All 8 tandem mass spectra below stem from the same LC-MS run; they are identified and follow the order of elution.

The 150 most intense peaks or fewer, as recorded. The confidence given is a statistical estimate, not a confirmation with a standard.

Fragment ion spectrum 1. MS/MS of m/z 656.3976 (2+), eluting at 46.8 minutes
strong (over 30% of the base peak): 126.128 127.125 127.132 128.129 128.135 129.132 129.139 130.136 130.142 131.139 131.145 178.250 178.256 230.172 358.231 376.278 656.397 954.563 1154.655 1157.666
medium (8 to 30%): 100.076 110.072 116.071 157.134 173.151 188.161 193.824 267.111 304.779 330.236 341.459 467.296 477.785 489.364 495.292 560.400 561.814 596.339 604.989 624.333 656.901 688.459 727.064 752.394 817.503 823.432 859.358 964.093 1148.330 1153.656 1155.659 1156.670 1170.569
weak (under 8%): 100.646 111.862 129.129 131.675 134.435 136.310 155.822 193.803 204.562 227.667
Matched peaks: 376.28 is y1, 489.36 is y2, 560.40 is y3, 688.46 is y4, 817.50 is y5, 954.56 is y6, 477.79 is y6++, 358.23 is b1, 495.29 is b2, 624.33 is b3, 752.39 is b4, 823.43 is b5, 330.24 is a1, 467.30 is a2, 596.34 is a3, 656.40 is p++, 267.11 is HE internal, 110.07 is imm H, 230.17 is whole tag, 126.13 is reporter, 127.13 is reporter, 127.13 is reporter, 128.13 is reporter, 128.14 is reporter, 129.13 is reporter, 129.13 is reporter, 129.14 is reporter, 130.14 is reporter, 130.14 is reporter, 131.14 is reporter, 131.15 is reporter, 656.90 is p++ iso1
Leading candidate: (+229.16)-QHEQAIK(+229.16) [0.99]
Elemental formula: C52[13C]8H100N14[15N]2O16 | Precursor error: +7.2 ppm | Neutral mass: 1310.781 Da

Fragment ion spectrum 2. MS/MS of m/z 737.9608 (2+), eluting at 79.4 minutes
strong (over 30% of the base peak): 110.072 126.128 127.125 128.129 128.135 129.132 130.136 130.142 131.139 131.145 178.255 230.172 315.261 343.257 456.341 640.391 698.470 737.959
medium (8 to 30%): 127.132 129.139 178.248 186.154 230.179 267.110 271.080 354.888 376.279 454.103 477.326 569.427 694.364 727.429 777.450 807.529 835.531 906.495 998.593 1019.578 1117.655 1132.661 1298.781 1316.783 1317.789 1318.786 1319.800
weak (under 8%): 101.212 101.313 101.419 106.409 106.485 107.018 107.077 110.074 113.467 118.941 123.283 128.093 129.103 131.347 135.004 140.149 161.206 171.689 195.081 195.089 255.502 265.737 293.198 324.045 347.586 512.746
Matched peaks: 376.28 is y1, 477.33 is y2, 640.39 is y3, 777.45 is y4, 906.50 is y5, 1019.58 is y6, 1132.66 is y7, 343.26 is b1, 456.34 is b2, 569.43 is b3, 698.47 is b4, 835.53 is b5, 998.59 is b6, 315.26 is a1, 807.53 is a5, 737.96 is p++, 267.11 is EH internal, 110.07 is imm H, 230.17 is whole tag, 126.13 is reporter, 127.13 is reporter, 127.13 is reporter, 128.13 is reporter, 128.14 is reporter, 129.13 is reporter, 129.14 is reporter, 130.14 is reporter, 130.14 is reporter, 131.14 is reporter, 131.15 is reporter
Leading candidate: (+229.16)-ILIEHYTK(+229.16) [0.99]
Elemental formula: C64[13C]8H117N13[15N]2O17 | Precursor error: +7.4 ppm | Neutral mass: 1473.907 Da

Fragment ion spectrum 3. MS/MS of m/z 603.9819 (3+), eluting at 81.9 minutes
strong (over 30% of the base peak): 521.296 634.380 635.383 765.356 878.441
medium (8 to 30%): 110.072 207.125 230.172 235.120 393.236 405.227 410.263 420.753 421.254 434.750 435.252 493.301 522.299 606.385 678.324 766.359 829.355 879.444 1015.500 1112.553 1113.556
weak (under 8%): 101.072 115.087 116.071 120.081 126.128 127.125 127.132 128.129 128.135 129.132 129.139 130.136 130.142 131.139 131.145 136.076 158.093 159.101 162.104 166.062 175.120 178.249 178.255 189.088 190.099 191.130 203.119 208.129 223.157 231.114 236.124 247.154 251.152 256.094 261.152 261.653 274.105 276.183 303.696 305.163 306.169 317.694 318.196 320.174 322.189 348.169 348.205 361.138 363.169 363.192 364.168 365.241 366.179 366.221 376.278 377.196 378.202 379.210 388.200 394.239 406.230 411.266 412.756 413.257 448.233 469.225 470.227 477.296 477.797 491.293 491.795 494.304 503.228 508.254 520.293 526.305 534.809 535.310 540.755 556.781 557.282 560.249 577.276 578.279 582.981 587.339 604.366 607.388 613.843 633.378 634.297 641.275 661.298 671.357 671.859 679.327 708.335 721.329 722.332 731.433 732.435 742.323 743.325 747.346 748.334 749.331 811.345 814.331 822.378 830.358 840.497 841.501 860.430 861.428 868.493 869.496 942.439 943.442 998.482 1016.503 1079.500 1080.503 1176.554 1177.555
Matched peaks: 175.12 is y1, 322.19 is y2, 469.23 is y3, 641.28 is y5, 742.32 is y6, 829.36 is y7, 942.44 is y8, 1079.50 is y9, 1176.55 is y10, 393.24 is b1, 521.30 is b2, 634.38 is b3, 731.43 is b4, 868.49 is b5, 434.75 is b5++, 491.29 is b6++, 534.81 is b7++, 613.84 is b9++, 671.36 is b10++, 158.09 is y1-NH3, 305.16 is y2-NH3, 405.23 is y3-CH4SO, 577.28 is y5-CH4SO, 678.32 is y6-CH4SO, 765.36 is y7-CH4SO, 811.35 is y7-H2O, 878.44 is y8-CH4SO, 1015.50 is y9-CH4SO, 1112.55 is y10-CH4SO, 365.24 is a1, 493.30 is a2, 606.39 is a3, 840.50 is a5, 189.09 is ST internal, 207.13 is PH-CO internal, 223.16 is HI-CO internal, 235.12 is PH internal, 251.15 is HI internal, 256.09 is TGD-H2O internal, 274.11 is TGD internal, 348.21 is IPH internal, 361.14 is STGD internal, 101.07 is imm Q, 110.07 is imm H, 120.08 is imm F, 136.08 is imm Y, 230.17 is whole tag, 126.13 is reporter, 127.13 is reporter, 127.13 is reporter, 128.13 is reporter, 128.14 is reporter, 129.13 is reporter, 129.14 is reporter, 130.14 is reporter, 130.14 is reporter, 131.14 is reporter, 131.15 is reporter, 208.13 is PH-CO internal iso1, 236.12 is PH internal iso1, 306.17 is y2-NH3 iso1, 394.24 is b1 iso1, 406.23 is y3-CH4SO iso1, 435.25 is b5++ iso1, 470.23 is y3 iso1, 491.80 is b6++ iso1, 494.30 is a2 iso1, 522.30 is b2 iso1, 535.31 is b7++ iso1, 578.28 is y5-CH4SO iso1, 607.39 is a3 iso1, 635.38 is b3 iso1, 671.86 is b10++ iso1, 679.33 is y6-CH4SO iso1, 732.44 is b4 iso1, 743.33 is y6 iso1, 766.36 is y7-CH4SO iso1, 830.36 is y7 iso1, 841.50 is a5 iso1, 869.50 is b5 iso1, 879.44 is y8-CH4SO iso1, 943.44 is y8 iso1, 1016.50 is y9-CH4SO iso1, 1080.50 is y9 iso1, 1113.56 is y10-CH4SO iso1
Leading candidate: (+229.16)-YQIPHISTGDM(+15.99)FR [0.99]
Elemental formula: C78[13C]4H125N20[15N]O23S | Precursor error: +8.6 ppm | Neutral mass: 1808.924 Da

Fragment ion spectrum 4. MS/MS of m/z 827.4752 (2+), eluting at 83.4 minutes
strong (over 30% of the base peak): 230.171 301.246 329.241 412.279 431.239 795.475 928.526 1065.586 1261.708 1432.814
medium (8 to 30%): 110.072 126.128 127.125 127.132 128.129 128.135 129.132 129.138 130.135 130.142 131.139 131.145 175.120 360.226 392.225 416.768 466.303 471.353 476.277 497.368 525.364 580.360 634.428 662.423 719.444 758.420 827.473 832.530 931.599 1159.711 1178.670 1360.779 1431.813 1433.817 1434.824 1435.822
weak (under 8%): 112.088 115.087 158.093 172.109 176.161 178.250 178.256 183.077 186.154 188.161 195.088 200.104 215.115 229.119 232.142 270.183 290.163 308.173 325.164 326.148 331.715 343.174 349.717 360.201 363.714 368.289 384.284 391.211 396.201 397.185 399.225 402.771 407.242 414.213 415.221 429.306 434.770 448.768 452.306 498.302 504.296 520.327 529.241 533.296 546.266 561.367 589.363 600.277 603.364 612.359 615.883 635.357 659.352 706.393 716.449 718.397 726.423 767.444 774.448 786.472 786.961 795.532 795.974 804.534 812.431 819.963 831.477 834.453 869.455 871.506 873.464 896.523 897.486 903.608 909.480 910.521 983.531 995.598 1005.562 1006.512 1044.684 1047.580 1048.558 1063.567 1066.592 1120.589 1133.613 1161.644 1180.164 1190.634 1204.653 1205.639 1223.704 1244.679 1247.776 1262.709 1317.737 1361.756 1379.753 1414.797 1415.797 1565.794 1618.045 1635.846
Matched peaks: 175.12 is y1, 232.14 is y2, 360.20 is y3, 431.24 is y4, 546.27 is y5, 659.35 is y6, 758.42 is y7, 871.51 is y8, 928.53 is y9, 1065.59 is y10, 533.30 is y10++, 1178.67 is y11, 329.24 is b1, 476.28 is b2, 589.36 is b3, 726.42 is b4, 896.52 is b6, 448.77 is b6++, 995.60 is b7, 498.30 is b7++, 1223.70 is b9, 612.36 is b9++, 158.09 is y1-NH3, 215.12 is y2-NH3, 343.17 is y3-NH3, 414.21 is y4-NH3, 529.24 is y5-NH3, 910.52 is y9-H2O, 1047.58 is y10-H2O, 1048.56 is y10-NH3, 1161.64 is y11-NH3, 1261.71 is y12-CH4SO, 412.28 is b2-CH4SO, 525.36 is b3-CH4SO, 662.42 is b4-CH4SO, 719.44 is b5-CH4SO, 832.53 is b6-CH4SO, 931.60 is b7-CH4SO, 1044.68 is b8-CH4SO, 1159.71 is b9-CH4SO, 301.25 is a1, 561.37 is a3, 795.48 is p-CH4SO++, 827.47 is p++, 270.18 is GLV internal, 308.17 is IHG internal, 399.23 is VLDA internal, 407.24 is HGLV internal, 110.07 is imm H, 112.09 is imm R-NH3, 230.17 is whole tag, 126.13 is reporter, 127.13 is reporter, 127.13 is reporter, 128.13 is reporter, 128.14 is reporter, 129.13 is reporter, 129.14 is reporter, 130.14 is reporter, 130.14 is reporter, 131.14 is reporter, 131.15 is reporter, 795.97 is p-CH4SO++ iso1, 1066.59 is y10 iso1, 1262.71 is y12-CH4SO iso1
Leading candidate: (+229.16)-VM(+15.99)IHGLVLDAQGR [0.99]
Elemental formula: C69[13C]4H125N20[15N]O20S | Precursor error: +7.5 ppm | Neutral mass: 1652.936 Da

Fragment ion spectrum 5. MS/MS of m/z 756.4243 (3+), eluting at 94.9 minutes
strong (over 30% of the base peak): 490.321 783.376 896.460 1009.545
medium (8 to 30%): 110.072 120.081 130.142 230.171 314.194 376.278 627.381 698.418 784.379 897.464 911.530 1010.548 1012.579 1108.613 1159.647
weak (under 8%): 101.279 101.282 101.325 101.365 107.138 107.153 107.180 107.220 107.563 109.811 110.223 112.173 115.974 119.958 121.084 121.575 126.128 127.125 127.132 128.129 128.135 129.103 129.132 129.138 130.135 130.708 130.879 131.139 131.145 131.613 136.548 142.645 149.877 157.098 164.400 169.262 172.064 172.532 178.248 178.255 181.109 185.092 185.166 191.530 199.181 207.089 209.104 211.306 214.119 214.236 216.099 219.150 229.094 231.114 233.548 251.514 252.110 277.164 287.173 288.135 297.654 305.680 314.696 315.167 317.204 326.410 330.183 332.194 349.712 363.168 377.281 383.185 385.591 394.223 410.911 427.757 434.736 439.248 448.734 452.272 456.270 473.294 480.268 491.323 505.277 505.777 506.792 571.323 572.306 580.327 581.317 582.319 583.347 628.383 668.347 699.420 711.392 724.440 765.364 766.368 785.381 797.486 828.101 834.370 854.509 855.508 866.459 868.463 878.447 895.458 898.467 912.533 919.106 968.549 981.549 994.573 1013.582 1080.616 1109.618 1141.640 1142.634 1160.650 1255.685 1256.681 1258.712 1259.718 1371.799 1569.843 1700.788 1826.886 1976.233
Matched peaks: 376.28 is y1, 490.32 is y2, 627.38 is y3, 314.19 is y3++, 698.42 is y4, 349.71 is y4++, 797.49 is y5, 854.51 is y6, 427.76 is y6++, 911.53 is y7, 456.27 is y7++, 1012.58 is y8, 506.79 is y8++, 1159.65 is y9, 580.33 is y9++, 1258.71 is y10, 1371.80 is y11, 317.20 is b1, 480.27 is b2, 581.32 is b3, 668.35 is b4, 783.38 is b5, 896.46 is b6, 1009.55 is b7, 1108.61 is b8, 1255.69 is b9, 1569.84 is b13, 473.29 is y2-NH3, 305.68 is y3-NH3++, 994.57 is y8-H2O, 1141.64 is y9-H2O, 571.32 is y9-H2O++, 765.36 is b5-H2O, 878.45 is b6-H2O, 452.27 is a2, 868.46 is a6, 981.55 is a7, 1080.62 is a8, 129.10 is GV-CO internal, 157.10 is GV internal, 181.11 is AH-CO internal, 209.10 is AH internal, 214.12 is GGV internal, 216.10 is TGG internal, 252.11 is HN internal, 315.17 is TGGV internal, 363.17 is FTGG internal, 110.07 is imm H, 120.08 is imm F, 230.17 is whole tag, 126.13 is reporter, 127.13 is reporter, 127.13 is reporter, 128.13 is reporter, 128.14 is reporter, 129.13 is reporter, 129.14 is reporter, 130.14 is reporter, 130.14 is reporter, 131.14 is reporter, 131.15 is reporter, 121.08 is imm F iso1, 314.70 is y3++ iso1, 377.28 is y1 iso1, 491.32 is y2 iso1, 582.32 is b3 iso1, 628.38 is y3 iso1, 699.42 is y4 iso1, 784.38 is b5 iso1, 785.38 is b5 iso2, 855.51 is y6 iso1, 897.46 is b6 iso1, 898.47 is b6 iso2, 912.53 is y7 iso1, 1010.55 is b7 iso1, 1013.58 is y8 iso1, 1109.62 is b8 iso1, 1142.63 is y9-H2O iso1, 1160.65 is y9 iso1, 1256.68 is b9 iso1, 1259.72 is y10 iso1
Leading candidate: (+229.16)-SYTSDIIVFTGGVAHNK(+229.16) [0.99]
Elemental formula: C97[13C]8H165N23[15N]2O30 | Precursor error: +6.5 ppm | Neutral mass: 2266.251 Da

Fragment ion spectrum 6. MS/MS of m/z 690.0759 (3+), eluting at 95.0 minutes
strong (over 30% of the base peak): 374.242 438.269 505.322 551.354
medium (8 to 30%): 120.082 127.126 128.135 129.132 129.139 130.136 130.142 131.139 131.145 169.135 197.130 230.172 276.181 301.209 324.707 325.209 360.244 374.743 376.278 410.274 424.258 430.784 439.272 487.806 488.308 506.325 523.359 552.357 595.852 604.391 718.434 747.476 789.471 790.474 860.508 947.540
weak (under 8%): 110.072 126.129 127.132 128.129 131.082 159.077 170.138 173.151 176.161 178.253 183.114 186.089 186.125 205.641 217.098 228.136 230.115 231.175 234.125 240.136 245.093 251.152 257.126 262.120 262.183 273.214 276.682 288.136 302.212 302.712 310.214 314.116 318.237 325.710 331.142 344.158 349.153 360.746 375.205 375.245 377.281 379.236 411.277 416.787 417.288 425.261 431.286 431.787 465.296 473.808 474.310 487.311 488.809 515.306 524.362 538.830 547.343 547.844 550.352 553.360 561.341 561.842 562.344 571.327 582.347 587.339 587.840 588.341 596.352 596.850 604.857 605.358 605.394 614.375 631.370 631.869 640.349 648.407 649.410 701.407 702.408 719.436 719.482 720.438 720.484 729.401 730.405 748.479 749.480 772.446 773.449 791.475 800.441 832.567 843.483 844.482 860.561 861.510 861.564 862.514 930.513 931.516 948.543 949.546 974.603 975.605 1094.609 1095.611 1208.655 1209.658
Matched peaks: 376.28 is y1, 505.32 is y2, 604.39 is y3, 718.43 is y4, 789.47 is y5, 860.51 is y6, 947.54 is y7, 1094.61 is y8, 1208.66 is y9, 301.21 is b1, 438.27 is b2, 551.35 is b3, 276.18 is b3++, 648.41 is b4, 324.71 is b4++, 747.48 is b5, 374.24 is b5++, 860.56 is b6, 430.78 is b6++, 974.60 is b7, 487.81 is b7++, 561.34 is b8++, 604.86 is b9++, 487.31 is y2-H2O, 701.41 is y4-NH3, 772.45 is y5-NH3, 843.48 is y6-NH3, 930.51 is y7-NH3, 595.85 is b9-H2O++, 631.37 is b10-H2O++, 273.21 is a1, 410.27 is a2, 523.36 is a3, 719.48 is a5, 832.57 is a6, 131.08 is SA-CO internal, 159.08 is SA internal, 169.14 is PV-CO internal, 186.09 is AN internal, 197.13 is PV internal, 228.14 is LN internal, 230.12 is SAA internal, 234.13 is NF-CO internal, 251.15 is HI internal, 257.13 is AAN internal, 262.12 is NF internal, 310.21 is IPV internal, 331.14 is NFS-H2O internal, 344.16 is SAAN internal, 349.15 is NFS internal, 375.21 is LNF internal, 424.26 is PVLN internal, 571.33 is PVLNF internal, 110.07 is imm H, 120.08 is imm F, 230.17 is whole tag, 126.13 is reporter, 127.13 is reporter, 127.13 is reporter, 128.13 is reporter, 128.14 is reporter, 129.13 is reporter, 129.14 is reporter, 130.14 is reporter, 130.14 is reporter, 131.14 is reporter, 131.15 is reporter, 170.14 is PV-CO internal iso1, 231.18 is whole tag iso1, 276.68 is b3++ iso1, 302.21 is b1 iso1, 325.21 is b4++ iso1, 325.71 is b4++ iso2, 374.74 is b5++ iso1, 375.25 is b5++ iso2, 377.28 is y1 iso1, 411.28 is a2 iso1, 425.26 is PVLN internal iso1, 431.29 is b6++ iso1, 431.79 is b6++ iso2, 439.27 is b2 iso1, 488.31 is b7++ iso1, 488.81 is b7++ iso2, 506.33 is y2 iso1, 524.36 is a3 iso1, 552.36 is b3 iso1, 553.36 is b3 iso2, 561.84 is b8++ iso1, 562.34 is b8++ iso2, 596.35 is b9-H2O++ iso1, 596.85 is b9-H2O++ iso2, 605.36 is b9++ iso1, 605.39 is y3 iso1, 631.87 is b10-H2O++ iso1, 649.41 is b4 iso1, 702.41 is y4-NH3 iso1, 719.44 is y4 iso1, 720.44 is y4 iso2, 720.48 is a5 iso1, 748.48 is b5 iso1, 749.48 is b5 iso2, 773.45 is y5-NH3 iso1, 790.47 is y5 iso1, 791.48 is y5 iso2, 844.48 is y6-NH3 iso1, 861.51 is y6 iso1, 861.56 is b6 iso1, 862.51 is y6 iso2, 931.52 is y7-NH3 iso1, 948.54 is y7 iso1, 949.55 is y7 iso2, 975.61 is b7 iso1, 1095.61 is y8 iso1, 1209.66 is y9 iso1
Leading candidate: (+229.16)-AHIPVLNFSAANVEK(+229.16) [0.99]
Elemental formula: C89[13C]8H156N22[15N]2O25 | Precursor error: +8.5 ppm | Neutral mass: 2067.206 Da

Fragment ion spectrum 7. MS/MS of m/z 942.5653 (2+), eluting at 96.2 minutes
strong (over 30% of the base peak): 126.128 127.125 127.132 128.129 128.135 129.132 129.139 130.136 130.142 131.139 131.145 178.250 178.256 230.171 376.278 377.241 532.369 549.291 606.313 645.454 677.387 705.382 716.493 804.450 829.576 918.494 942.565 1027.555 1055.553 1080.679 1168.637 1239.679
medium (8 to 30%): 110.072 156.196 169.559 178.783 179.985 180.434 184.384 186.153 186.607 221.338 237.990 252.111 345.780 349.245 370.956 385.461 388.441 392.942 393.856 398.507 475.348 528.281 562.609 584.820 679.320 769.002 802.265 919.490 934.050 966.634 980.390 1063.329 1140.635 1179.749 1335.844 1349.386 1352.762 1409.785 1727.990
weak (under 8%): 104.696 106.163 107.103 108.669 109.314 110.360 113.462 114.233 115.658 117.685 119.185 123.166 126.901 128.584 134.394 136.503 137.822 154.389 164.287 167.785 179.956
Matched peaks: 376.28 is y1, 475.35 is y2, 532.37 is y3, 645.45 is y4, 716.49 is y5, 829.58 is y6, 966.63 is y7, 1080.68 is y8, 1179.75 is y9, 1335.84 is y11, 377.24 is b1, 549.29 is b3, 606.31 is b4, 705.38 is b5, 804.45 is b6, 918.49 is b7, 1055.55 is b8, 528.28 is b8++, 1168.64 is b9, 584.82 is b9++, 1239.68 is b10, 1352.76 is b11, 1409.79 is b12, 349.25 is a1, 677.39 is a5, 1027.56 is a8, 934.05 is p-NH3++, 942.57 is p++, 252.11 is NH internal, 110.07 is imm H, 230.17 is whole tag, 126.13 is reporter, 127.13 is reporter, 127.13 is reporter, 128.13 is reporter, 128.14 is reporter, 129.13 is reporter, 129.14 is reporter, 130.14 is reporter, 130.14 is reporter, 131.14 is reporter, 131.15 is reporter, 919.49 is b7 iso1
Leading candidate: (+229.16)-FGDGVVNHLALGVK(+229.16) [0.99]
Elemental formula: C81[13C]8H144N20[15N]2O22 | Precursor error: +6.7 ppm | Neutral mass: 1883.116 Da

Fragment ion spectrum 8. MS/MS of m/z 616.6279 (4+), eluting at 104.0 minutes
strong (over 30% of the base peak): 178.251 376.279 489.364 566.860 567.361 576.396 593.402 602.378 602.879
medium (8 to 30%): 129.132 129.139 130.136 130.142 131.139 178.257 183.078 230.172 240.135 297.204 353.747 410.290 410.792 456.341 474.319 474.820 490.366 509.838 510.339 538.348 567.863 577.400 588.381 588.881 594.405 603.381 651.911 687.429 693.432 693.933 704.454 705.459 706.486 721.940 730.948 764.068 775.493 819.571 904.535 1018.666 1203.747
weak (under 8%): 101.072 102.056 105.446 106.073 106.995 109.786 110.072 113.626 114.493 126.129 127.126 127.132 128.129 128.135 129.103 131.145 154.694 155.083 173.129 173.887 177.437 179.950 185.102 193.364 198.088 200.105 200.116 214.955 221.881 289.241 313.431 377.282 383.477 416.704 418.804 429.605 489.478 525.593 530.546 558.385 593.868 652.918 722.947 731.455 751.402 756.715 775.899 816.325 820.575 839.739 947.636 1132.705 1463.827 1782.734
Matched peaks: 376.28 is y1, 489.36 is y2, 576.40 is y3, 704.45 is y4, 775.49 is y5, 904.54 is y6, 456.34 is b2, 593.40 is b3, 297.20 is b3++, 706.49 is b4, 353.75 is b4++, 819.57 is b5, 410.29 is b5++, 947.64 is b6, 474.32 is b6++, 1018.67 is b7, 509.84 is b7++, 538.35 is b8++, 1132.71 is b9, 566.86 is b9++, 1203.75 is b10, 602.38 is b10++, 651.91 is b11++, 730.95 is b13++, 558.39 is y3-H2O, 687.43 is y4-NH3, 593.87 is b10-NH3++, 693.43 is b12-H2O++, 721.94 is b13-H2O++, 200.11 is QA internal, 101.07 is imm Q, 102.06 is imm E, 110.07 is imm H, 230.17 is whole tag, 126.13 is reporter, 127.13 is reporter, 127.13 is reporter, 128.13 is reporter, 128.14 is reporter, 129.13 is reporter, 129.14 is reporter, 130.14 is reporter, 130.14 is reporter, 131.14 is reporter, 131.15 is reporter, 377.28 is y1 iso1, 410.79 is b5++ iso1, 474.82 is b6++ iso1, 490.37 is y2 iso1, 510.34 is b7++ iso1, 567.36 is b9++ iso1, 567.86 is b9++ iso2, 577.40 is y3 iso1, 594.41 is b3 iso1, 602.88 is b10++ iso1, 603.38 is b10++ iso2, 693.93 is b12-H2O++ iso1, 705.46 is y4 iso1, 731.46 is b13++ iso1, 820.58 is b5 iso1
Leading candidate: (+229.16)-LLHIIQAGGAVTGVEAQSLK(+229.16) [0.99]
Elemental formula: C105[13C]8H193N27[15N]2O31 | Precursor error: +8.0 ppm | Neutral mass: 2462.482 Da

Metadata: Sampled organism(s): Desulfitobacterium hafniense DCB-2. Sample details: strain: DCB-2; material: cells; extract: OFF-Gel peptide fraction; fraction: 09. Proteolysis was carried out with trypsin. Precursors were fragmented using HCD; instrument: Orbitrap Fusion Lumos.